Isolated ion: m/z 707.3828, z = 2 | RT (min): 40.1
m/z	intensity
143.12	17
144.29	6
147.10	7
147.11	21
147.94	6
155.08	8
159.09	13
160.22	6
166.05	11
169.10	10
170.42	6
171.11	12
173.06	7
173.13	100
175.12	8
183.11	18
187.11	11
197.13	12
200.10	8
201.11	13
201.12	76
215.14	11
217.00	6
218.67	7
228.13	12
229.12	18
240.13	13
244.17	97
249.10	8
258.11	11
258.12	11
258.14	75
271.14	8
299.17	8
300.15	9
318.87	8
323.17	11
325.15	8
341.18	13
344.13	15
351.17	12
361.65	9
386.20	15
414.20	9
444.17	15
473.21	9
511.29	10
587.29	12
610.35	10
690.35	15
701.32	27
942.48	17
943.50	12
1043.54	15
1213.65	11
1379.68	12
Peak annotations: internal IG-CO = 143.12, y1 = 147.11, internal IG = 171.11, a2 = 173.13, b2-H2O = 183.11, internal VP = 197.13, b2 = 201.12, internal LT = 215.14, internal VQ = 228.13, b3-H2O = 240.13, y2 = 244.17, internal QE = 258.11, b3 = 258.14, internal TGVQ = 386.20, internal GVQE = 414.20, internal QEAD = 444.17, b6-H2O = 511.29, b7-H2O = 610.35, y10 = 1043.54, y12 = 1213.65
Proposed sequence: SIGLTGVQEADVPK
Confidence in the match: fairly confident
Other possibilities: none found
Mods: none
Precursor error: -0.0 ppm
Matched intensity: 60%
Backbone bonds with an ion: 5 of 13
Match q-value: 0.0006
Protein: Presequence protease, mitochondrial (MMYC01_205853, A0A175W4L1)
Measured neutral mass: 1412.751 Da
Order not shown by the fragments: S1-I2, T5-V12

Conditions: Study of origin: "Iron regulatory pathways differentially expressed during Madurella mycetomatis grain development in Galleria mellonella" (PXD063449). organism=Madurella mycetomatis. The enzyme used for digestion was trypsin. Fragmentation was carried out by HCD, with Q Exactive as the instrument.